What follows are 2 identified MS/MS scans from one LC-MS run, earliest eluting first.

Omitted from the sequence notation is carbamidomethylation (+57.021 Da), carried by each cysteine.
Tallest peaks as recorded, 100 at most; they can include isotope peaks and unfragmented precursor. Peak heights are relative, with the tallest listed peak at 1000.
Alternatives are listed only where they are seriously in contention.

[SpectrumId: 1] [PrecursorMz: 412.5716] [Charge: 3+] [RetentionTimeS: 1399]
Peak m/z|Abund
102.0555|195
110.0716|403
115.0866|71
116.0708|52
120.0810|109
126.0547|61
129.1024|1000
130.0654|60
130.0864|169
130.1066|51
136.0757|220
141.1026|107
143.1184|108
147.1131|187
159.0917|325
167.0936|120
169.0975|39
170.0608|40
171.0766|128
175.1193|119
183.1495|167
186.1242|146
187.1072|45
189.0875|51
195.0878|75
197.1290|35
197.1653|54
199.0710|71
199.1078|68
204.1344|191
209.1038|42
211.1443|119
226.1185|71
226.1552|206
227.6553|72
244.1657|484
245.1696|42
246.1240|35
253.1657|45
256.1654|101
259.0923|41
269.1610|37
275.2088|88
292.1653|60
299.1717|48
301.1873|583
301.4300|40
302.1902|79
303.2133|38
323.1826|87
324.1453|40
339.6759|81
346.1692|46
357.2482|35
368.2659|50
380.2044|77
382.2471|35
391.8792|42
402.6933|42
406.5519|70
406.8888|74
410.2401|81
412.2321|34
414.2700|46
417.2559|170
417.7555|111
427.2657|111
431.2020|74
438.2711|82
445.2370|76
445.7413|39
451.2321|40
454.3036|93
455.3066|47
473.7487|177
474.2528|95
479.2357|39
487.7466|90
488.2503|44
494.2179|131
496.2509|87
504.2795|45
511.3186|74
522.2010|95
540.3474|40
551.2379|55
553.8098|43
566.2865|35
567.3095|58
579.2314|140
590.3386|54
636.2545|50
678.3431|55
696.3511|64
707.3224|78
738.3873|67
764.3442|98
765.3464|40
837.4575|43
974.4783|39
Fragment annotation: 147.1131 is y1 +K, 275.2088 is y2 +K, 438.2711 is y3 +Y, 567.3095 is y4 +E, 696.3511 is y5 +E, 427.2657 is b4, 540.3474 is b5 +I, 129.1024 is y1-H2O, 130.0864 is y1-NH3, 678.3431 is y5-H2O, 339.6759 is y5-H2O++, 410.2401 is b4-NH3, 406.8888 is precursor-NH3+++, 102.0555 is imm(E), 136.0757 is imm(Y), 130.1066 is y1-H2O 13C
Sequence: KIQGIEEYKK
Match confidence: 90%
Backbone bonds with an ion: 6 of 9

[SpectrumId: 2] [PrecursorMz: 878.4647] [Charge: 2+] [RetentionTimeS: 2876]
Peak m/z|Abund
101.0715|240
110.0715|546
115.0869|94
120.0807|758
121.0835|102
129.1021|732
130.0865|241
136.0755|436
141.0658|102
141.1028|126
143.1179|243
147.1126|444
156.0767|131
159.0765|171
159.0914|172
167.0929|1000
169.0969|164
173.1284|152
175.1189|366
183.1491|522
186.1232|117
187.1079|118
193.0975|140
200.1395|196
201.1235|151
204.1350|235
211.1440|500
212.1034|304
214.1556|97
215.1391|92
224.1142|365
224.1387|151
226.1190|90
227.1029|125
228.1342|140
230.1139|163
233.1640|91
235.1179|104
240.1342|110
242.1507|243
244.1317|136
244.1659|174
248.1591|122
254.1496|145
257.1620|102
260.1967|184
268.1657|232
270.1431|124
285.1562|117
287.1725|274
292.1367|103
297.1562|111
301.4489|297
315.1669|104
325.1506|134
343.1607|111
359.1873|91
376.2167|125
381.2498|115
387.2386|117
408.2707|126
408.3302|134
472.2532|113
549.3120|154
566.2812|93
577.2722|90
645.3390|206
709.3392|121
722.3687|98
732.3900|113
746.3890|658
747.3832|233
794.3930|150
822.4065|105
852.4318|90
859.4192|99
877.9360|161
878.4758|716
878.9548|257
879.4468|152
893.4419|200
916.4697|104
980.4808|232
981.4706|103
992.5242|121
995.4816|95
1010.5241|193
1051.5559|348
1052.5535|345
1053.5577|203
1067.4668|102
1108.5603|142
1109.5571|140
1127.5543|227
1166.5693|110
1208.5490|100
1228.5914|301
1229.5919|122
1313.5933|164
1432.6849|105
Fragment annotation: 147.1126 is y1 +K, 248.1591 is y2 +T, 376.2167 is y3 +Q, 746.3890 is y6 +PCI, 893.4419 is y7 +F, 980.4808 is y8 +S, 1127.5543 is y9 +F, 1228.5914 is y10 +T, 1432.6849 is y12 +GF, 211.1440 is b2 +LP, 381.2498 is b4 +LG, 1010.5241 is b9, 129.1021 is y1-H2O, 130.0865 is y1-NH3, 359.1873 is y3-NH3, 992.5242 is b9-H2O, 183.1491 is a2, 268.1657 is int PLG, 101.0715 is imm(Q), 120.0807 is imm(F), 121.0835 is imm(F) 13C, 1229.5919 is y10 13C
Sequence: LPLGFTFSFPCIQTK
Match confidence: 99%
Backbone bonds with an ion: 11 of 14

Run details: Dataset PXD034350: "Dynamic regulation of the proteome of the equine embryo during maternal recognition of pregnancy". The sample originates from Equus caballus. The study examines how the proteome and transcriptome of the equine embryo change during maternal recognition of pregnancy. Embryos were collected by uterine flushing from mares on days 10 to 13 after ovulation, and proteins were compared mainly between small (≤5 mm) and large (≥7 mm) embryos. The sample: material: embryo (conceptus). Proteins were digested with trypsin. Measured on Q Exactive HF (HCD).